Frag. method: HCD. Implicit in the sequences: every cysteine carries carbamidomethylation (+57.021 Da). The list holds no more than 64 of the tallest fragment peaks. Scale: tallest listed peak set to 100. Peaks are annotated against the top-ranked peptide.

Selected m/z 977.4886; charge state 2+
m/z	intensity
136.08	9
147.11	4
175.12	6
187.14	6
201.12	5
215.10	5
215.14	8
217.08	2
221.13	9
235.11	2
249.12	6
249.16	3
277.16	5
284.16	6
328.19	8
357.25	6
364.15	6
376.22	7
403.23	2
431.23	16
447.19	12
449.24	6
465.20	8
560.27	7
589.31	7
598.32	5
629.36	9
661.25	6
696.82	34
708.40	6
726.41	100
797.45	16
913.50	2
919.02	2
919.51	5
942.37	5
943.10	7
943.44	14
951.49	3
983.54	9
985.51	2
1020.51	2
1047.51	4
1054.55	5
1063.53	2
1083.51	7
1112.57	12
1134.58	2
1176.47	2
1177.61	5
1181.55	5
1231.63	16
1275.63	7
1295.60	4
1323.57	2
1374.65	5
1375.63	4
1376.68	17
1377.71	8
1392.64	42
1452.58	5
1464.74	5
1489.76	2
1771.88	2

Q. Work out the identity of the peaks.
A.
- y7, 726.41
- y12, 1376.68
- y8, 797.45
- b4-18, 447.19
- y10, 1112.57
- y9, 983.54
- Imm-Y, 136.08
- y6, 629.36
- a2, 221.13
- int TI, 215.14
- b4, 465.20
- y11, 1275.63
- y3, 376.22
- b5-18, 560.27
- b3, 364.15
- b2, 249.12
- y7-18, 708.40
- int TI-28, 187.14
- int VT, 201.12
- y1, 147.11
- y13, 1489.76
- int DT, 217.08

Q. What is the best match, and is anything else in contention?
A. TFDTITYEWAPPGVTQK (90%)

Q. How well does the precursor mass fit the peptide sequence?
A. Since the calculated m/z is 977.4833, the error works out to +5.4 ppm.

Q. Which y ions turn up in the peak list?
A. y1, y3, y6, y7, y8, y9, y10, y11, y12 and y13.

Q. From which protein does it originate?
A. LIM and cysteine-rich domains protein 1 (LMCD1, Q9NZU5), residues 112 to 128.